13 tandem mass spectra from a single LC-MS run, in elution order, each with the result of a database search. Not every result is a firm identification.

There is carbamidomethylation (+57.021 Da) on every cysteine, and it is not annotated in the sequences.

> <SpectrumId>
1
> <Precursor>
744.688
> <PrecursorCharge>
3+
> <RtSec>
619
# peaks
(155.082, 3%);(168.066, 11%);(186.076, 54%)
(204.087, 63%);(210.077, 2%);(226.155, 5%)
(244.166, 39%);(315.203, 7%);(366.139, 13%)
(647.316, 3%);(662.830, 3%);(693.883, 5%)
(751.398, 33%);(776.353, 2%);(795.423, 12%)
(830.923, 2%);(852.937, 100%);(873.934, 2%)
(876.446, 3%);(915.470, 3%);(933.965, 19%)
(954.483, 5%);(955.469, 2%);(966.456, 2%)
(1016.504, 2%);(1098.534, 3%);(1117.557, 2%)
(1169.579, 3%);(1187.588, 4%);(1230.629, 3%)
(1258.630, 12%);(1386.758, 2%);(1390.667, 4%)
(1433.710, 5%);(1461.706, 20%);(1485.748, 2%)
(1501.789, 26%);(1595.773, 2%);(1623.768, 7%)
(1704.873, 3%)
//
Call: unknown

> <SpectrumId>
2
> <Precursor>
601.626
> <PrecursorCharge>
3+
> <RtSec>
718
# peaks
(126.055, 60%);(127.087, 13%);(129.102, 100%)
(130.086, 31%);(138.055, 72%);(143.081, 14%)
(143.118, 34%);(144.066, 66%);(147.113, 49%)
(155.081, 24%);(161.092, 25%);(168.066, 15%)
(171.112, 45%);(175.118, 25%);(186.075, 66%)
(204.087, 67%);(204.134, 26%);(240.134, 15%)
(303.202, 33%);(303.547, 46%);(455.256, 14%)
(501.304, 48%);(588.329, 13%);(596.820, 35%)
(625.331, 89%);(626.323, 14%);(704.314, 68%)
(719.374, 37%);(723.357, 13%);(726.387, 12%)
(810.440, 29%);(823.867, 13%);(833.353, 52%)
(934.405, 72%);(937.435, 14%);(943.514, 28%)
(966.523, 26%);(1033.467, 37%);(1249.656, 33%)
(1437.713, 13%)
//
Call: STGPEGVTHAPSLGK and O-linked sugar of composition HexNAc1Hex1 (+365.132 Da), position not fixed by the fragments, probability 0.90
Explained peaks:
internal GP-CO: 127.087
y1-H2O: 129.102
y1-NH3: 130.086
oxonium HexNAc fragment: 138.055
internal LG-CO: 143.118
oxonium HexNAc fragment: 144.066
y1: 147.113
internal GP: 155.081
a2: 161.092
oxonium HexNAc-2H2O: 168.066
internal LG: 171.112
oxonium HexNAc-H2O: 186.075
oxonium HexNAc: 204.087
y2: 204.134
y9++: 455.256
y5: 501.304
y12++: 596.820
y13++: 625.331
Y0++: 719.374
y8: 810.440
b10: 937.435
y10: 966.523
y13: 1249.656
Y0: 1437.713

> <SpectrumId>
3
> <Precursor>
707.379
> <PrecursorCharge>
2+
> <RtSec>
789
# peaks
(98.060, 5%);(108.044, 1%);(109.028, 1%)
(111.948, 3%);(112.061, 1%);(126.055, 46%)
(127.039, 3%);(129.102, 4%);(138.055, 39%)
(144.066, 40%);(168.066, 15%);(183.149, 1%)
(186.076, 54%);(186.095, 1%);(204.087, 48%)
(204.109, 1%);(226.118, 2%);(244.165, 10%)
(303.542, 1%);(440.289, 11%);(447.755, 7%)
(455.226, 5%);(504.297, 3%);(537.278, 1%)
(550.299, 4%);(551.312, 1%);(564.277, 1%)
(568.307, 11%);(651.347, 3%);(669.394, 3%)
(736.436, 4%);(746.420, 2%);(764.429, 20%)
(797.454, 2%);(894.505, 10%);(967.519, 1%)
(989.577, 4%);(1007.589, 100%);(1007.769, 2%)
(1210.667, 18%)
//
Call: IPQT(+406.16)QPVPK, probability 0.90
Explained peaks:
y1-H2O: 129.102
oxonium HexNAc fragment: 138.055
oxonium HexNAc fragment: 144.066
oxonium HexNAc-2H2O: 168.066
a2: 183.149
oxonium HexNAc-H2O: 186.076
oxonium HexNAc: 204.087
internal PQ: 226.118
y2: 244.165
y4: 440.289
y8++: 447.755
internal PQTQ: 455.226
Y0++: 504.297
b5-H2O: 550.299
y5-NH3: 551.312
b5: 568.307
internal PQTQPV: 651.347
y6: 669.394
a7: 736.436
b7-H2O: 746.420
b7: 764.429
y7: 797.454
y8: 894.505
Y0: 1007.589
Y1: 1210.667

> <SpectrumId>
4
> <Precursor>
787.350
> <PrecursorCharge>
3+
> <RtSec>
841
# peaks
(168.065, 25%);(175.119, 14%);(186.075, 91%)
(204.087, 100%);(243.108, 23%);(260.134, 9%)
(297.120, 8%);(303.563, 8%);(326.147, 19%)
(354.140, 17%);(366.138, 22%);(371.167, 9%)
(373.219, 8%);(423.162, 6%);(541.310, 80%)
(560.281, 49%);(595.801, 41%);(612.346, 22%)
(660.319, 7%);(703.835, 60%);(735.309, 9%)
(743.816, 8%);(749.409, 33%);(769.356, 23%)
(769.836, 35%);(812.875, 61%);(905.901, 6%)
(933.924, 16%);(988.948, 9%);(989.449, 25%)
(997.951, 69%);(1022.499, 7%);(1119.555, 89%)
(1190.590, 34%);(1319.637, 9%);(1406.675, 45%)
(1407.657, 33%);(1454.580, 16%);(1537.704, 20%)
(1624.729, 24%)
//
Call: GAGGQSMSEAPTGDHAPAPTR and O-linked sugar of composition HexNAc1Hex1 (+365.132 Da), position not fixed by the fragments, probability 0.90
Explained peaks:
oxonium HexNAc-2H2O: 168.065
y1: 175.119
oxonium HexNAc-H2O: 186.075
oxonium HexNAc: 204.087
b4: 243.108
b5-NH3: 354.140
oxonium HexHexNAc: 366.138
b5: 371.167
y3: 373.219
y5: 541.310
y11++: 560.281
y12++: 595.801
y6: 612.346
y13++: 660.319
y14++: 703.835
y7: 749.409
y15++: 769.356
y16++: 812.875
y19++: 933.924
Y0++: 997.951
y10: 1022.499
y11: 1119.555
y12: 1190.590
y13: 1319.637
y14: 1406.675
b16: 1454.580
y15: 1537.704
y16: 1624.729

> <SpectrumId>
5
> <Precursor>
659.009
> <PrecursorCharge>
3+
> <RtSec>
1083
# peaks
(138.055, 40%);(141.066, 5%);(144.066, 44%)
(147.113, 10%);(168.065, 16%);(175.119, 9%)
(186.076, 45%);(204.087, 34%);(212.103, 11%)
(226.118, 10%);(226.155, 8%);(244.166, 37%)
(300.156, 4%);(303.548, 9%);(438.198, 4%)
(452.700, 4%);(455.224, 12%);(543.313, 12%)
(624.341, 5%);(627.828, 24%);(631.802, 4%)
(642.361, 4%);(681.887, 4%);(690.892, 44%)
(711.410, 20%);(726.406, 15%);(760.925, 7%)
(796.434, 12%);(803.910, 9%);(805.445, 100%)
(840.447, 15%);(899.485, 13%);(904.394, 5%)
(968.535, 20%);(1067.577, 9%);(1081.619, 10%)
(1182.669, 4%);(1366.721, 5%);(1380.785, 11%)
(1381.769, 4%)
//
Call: GTAPTTLKEPAPTTPK with O-linked sugar of composition HexNAc1Hex1 (+365.132 Da) (unlocalised), probability 0.90
Explained peaks:
oxonium HexNAc fragment: 138.055
b2-H2O: 141.066
oxonium HexNAc fragment: 144.066
y1: 147.113
oxonium HexNAc-2H2O: 168.065
oxonium HexNAc-H2O: 186.076
oxonium HexNAc: 204.087
b3-H2O: 212.103
y2-H2O: 226.155
y2: 244.166
internal PTT: 300.156
y5: 543.313
b7-H2O: 624.341
y12++: 642.361
y13-H2O++: 681.887
y13++: 690.892
y7: 711.410
y14++: 726.406
Y0++: 805.445
y8: 840.447
b9: 899.485
y9: 968.535
b11: 1067.577
y10: 1081.619
y11: 1182.669
b14: 1366.721
y13: 1380.785

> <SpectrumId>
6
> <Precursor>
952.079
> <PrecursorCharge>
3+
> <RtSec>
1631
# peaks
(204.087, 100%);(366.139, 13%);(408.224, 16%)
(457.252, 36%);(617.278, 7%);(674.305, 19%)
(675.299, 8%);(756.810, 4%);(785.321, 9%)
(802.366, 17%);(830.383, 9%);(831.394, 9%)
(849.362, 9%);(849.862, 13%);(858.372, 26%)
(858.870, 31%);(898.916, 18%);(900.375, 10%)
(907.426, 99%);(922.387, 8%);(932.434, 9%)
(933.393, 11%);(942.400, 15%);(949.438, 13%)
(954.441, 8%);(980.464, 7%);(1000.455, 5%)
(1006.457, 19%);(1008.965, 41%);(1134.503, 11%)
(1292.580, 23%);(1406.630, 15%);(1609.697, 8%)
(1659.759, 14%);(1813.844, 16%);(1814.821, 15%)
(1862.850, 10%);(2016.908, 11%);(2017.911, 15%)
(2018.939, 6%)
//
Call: GPPGVNGTQGFQGCPGQR, glycosylated (about 1038 Da of glycan, composition uncertain), taking the precursor as the M+2 isotope peak, probability 0.90
Explained peaks:
oxonium HexNAc: 204.087
oxonium HexHexNAc: 366.139
b5: 408.224
y4: 457.252
y5: 617.278
y6: 674.305
y7-NH3: 785.321
y7: 802.366
y16++: 830.383
Y0++: 907.426
y8: 949.438
y9: 1006.457
Y1++: 1008.965
y10: 1134.503
y12: 1292.580
y13: 1406.630
y16: 1659.759
Y0: 1813.844
Y1: 2016.908
Y1 isotope: 2017.911

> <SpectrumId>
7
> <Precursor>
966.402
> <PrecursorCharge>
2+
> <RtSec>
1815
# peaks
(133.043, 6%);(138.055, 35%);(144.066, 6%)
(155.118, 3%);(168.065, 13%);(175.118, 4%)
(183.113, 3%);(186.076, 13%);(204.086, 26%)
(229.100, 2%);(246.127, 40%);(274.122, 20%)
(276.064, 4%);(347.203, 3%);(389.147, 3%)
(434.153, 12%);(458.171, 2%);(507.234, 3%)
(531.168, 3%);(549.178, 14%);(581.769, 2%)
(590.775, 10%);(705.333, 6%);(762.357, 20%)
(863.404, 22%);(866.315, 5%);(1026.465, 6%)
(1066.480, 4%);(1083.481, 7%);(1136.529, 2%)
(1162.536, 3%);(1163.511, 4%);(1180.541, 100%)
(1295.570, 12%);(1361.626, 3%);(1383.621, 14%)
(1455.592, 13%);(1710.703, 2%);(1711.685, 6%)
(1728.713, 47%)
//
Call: CLCDPGYTGPTCATR and O-linked sugar of composition HexNAc1 (+203.079 Da), position not fixed by the fragments, probability 0.90
Explained peaks:
a1: 133.043
oxonium HexNAc fragment: 138.055
oxonium HexNAc fragment: 144.066
oxonium HexNAc-2H2O: 168.065
y1: 175.118
oxonium HexNAc-H2O: 186.076
oxonium HexNAc: 204.086
a2: 246.127
b2: 274.122
internal CD: 276.064
y3: 347.203
internal LCD: 389.147
b3: 434.153
y4: 507.234
b4-H2O: 531.168
b4: 549.178
y11-H2O++: 581.769
y11++: 590.775
y6: 705.333
y7: 762.357
y8: 863.404
b7: 866.315
y9: 1026.465
y10: 1083.481
y11-H2O: 1162.536
y11-NH3: 1163.511
y11: 1180.541
y12: 1295.570
y13: 1455.592
Y0: 1728.713

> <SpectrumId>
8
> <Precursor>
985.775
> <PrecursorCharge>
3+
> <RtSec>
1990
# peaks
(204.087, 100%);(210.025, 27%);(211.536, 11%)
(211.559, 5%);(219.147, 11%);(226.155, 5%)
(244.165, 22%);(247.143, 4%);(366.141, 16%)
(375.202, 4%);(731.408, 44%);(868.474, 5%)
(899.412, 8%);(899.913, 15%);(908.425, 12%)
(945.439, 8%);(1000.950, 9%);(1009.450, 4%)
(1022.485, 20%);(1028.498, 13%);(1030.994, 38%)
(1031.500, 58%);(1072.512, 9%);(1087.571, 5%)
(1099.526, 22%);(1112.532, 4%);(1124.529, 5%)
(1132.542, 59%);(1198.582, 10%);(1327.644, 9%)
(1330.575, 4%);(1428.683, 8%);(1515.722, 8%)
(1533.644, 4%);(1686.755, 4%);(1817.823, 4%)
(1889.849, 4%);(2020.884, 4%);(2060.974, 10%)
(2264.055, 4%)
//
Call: FVQGN(+892.32)STEVACHPGYGLPK isolated at M+2, probability 0.90
Explained peaks:
oxonium HexNAc: 204.087
a2: 219.147
y2-H2O: 226.155
y2: 244.165
b2: 247.143
oxonium HexHexNAc: 366.141
b3: 375.202
y7: 731.408
y8: 868.474
y17-NH3++: 899.412
y17-NH3++ isotope: 899.913
b9-NH3: 945.439
y9: 1028.498
Y0++: 1030.994
Y0++ isotope: 1031.500
y10: 1099.526
Y1++: 1132.542
y12: 1327.644
b12: 1330.575
y13: 1428.683
y14: 1515.722
b17: 1817.823
Y0: 2060.974
Y1: 2264.055

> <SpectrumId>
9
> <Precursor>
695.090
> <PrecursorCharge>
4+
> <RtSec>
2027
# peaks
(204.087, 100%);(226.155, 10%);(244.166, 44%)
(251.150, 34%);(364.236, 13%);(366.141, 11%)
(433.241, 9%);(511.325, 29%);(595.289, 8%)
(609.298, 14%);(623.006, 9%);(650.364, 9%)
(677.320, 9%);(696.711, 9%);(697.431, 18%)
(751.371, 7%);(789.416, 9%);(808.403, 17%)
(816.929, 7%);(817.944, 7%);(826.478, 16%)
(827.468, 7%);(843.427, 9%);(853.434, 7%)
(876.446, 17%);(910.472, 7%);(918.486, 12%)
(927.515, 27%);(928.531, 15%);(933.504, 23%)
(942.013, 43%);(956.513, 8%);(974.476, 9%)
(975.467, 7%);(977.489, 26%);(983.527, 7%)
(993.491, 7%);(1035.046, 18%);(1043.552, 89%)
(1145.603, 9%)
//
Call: LHINHNN(+892.32)LTESVGPLPK isolated at M+2, probability 0.90
Explained peaks:
oxonium HexNAc: 204.087
y2-H2O: 226.155
y2: 244.166
b2: 251.150
b3: 364.236
oxonium HexHexNAc: 366.141
y5: 511.325
y7: 697.431
y15++: 816.929
y8: 826.478
b7: 843.427
y9-NH3: 910.472
y9: 927.515
Y0++: 942.013
b8: 956.513
Y1++: 1043.552

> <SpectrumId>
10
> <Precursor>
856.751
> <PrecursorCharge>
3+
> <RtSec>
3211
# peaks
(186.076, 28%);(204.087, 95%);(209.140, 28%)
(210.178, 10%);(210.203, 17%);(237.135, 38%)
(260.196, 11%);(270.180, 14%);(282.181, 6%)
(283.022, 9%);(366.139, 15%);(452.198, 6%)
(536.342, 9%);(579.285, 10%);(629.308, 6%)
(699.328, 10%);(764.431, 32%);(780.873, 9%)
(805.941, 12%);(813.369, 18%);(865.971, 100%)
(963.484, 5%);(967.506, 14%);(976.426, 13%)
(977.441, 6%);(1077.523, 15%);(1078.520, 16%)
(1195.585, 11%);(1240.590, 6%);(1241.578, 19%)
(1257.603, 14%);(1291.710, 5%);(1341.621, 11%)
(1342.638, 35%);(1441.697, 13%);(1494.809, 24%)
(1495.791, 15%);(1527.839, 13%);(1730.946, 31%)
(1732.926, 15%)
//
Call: HVNEINATIYLLK plus an N-glycan near 1038 Da; its composition is open, taking the precursor as the M+2 isotope peak, probability 0.90
Explained peaks:
oxonium HexNAc-H2O: 186.076
oxonium HexNAc: 204.087
a2: 209.140
b2: 237.135
y2: 260.196
oxonium HexHexNAc: 366.139
y4: 536.342
Y0++: 764.431
Y1++: 865.971
Y2++: 967.506
y11: 1291.710
Y0: 1527.839
Y1: 1730.946

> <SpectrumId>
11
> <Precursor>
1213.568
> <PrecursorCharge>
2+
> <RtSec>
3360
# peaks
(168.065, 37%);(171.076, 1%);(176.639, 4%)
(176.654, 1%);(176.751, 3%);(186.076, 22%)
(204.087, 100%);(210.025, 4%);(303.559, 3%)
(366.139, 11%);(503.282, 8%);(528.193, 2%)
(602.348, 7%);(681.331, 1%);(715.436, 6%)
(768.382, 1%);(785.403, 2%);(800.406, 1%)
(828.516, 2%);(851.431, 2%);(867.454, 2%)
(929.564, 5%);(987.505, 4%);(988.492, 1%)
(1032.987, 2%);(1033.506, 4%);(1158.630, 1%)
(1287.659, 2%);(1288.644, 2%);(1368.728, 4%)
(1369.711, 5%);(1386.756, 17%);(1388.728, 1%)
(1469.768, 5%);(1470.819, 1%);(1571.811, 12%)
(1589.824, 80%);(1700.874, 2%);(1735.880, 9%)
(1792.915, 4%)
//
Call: EVN(+1038.38)DTLLVNELK isolated at M+1, probability 0.90
Explained peaks:
oxonium HexNAc-2H2O: 168.065
oxonium HexNAc-H2O: 186.076
oxonium HexNAc: 204.087
oxonium HexHexNAc: 366.139
y4: 503.282
oxonium Hex2HexNAc: 528.193
y5: 602.348
y6: 715.436
b7-NH3: 768.382
b7: 785.403
y7: 828.516
y8: 929.564
y10: 1158.630
Y0: 1386.756
Y1: 1589.824
Y1+Fuc: 1735.880
Y2: 1792.915

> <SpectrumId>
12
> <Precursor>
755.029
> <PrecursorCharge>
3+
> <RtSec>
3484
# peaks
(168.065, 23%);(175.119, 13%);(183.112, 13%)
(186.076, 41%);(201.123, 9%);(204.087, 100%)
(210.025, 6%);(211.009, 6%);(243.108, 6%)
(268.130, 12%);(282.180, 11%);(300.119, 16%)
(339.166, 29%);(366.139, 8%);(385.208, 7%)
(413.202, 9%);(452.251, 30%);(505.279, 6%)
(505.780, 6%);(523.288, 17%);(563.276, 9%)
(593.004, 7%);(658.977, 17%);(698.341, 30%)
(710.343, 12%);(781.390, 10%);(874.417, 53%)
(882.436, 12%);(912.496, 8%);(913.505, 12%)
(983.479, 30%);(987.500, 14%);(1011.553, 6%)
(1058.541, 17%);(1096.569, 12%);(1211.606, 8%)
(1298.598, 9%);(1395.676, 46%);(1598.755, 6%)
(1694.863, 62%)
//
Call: VTVPSDITTAFSSVDR and O-linked sugar of composition HexNAc2Hex1 (+568.212 Da), position not fixed by the fragments, probability 0.90
Explained peaks:
oxonium HexNAc-2H2O: 168.065
y1: 175.119
b2-H2O: 183.112
oxonium HexNAc-H2O: 186.076
b2: 201.123
oxonium HexNAc: 204.087
b3-H2O: 282.180
internal PSD: 300.119
oxonium HexHexNAc: 366.139
internal TVPS: 385.208
internal PSDI: 413.202
y5: 563.276
y13++: 698.341
y6: 710.343
y7: 781.390
y8: 882.436
y9: 983.479
y10: 1096.569
y11: 1211.606
y12: 1298.598
y13: 1395.676
Y0: 1694.863

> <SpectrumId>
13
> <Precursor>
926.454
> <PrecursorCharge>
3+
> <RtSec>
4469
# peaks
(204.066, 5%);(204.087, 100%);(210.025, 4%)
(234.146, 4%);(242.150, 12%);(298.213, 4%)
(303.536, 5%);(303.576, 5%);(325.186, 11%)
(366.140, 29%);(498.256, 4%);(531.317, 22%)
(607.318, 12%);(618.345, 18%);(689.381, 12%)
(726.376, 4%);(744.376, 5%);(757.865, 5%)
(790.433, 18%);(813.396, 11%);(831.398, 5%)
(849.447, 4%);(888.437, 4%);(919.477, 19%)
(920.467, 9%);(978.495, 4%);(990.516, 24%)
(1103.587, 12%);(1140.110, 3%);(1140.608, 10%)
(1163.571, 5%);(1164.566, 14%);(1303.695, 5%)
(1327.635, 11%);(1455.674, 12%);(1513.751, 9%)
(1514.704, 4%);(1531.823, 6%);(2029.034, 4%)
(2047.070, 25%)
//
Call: EATTIDLSILAETASPSLSK + O-linked sugar of composition HexNAc2Hex2 (+730.264 Da) (site open), probability 0.90
Explained peaks:
oxonium HexNAc: 204.087
y2: 234.146
internal ILA: 298.213
oxonium HexHexNAc: 366.140
b5-H2O: 498.256
y5: 531.317
y6: 618.345
y7: 689.381
b7-H2O: 726.376
b7: 744.376
y8: 790.433
b8-H2O: 813.396
b8: 831.398
y9: 919.477
y10: 990.516
y11: 1103.587
y13: 1303.695
y15: 1531.823
Y0: 2047.070

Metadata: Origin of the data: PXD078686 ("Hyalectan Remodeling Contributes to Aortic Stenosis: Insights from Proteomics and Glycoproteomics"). Organism: Homo sapiens. Protease used: trypsin. Recorded with HCD fragmentation (instrument: Q Exactive HF).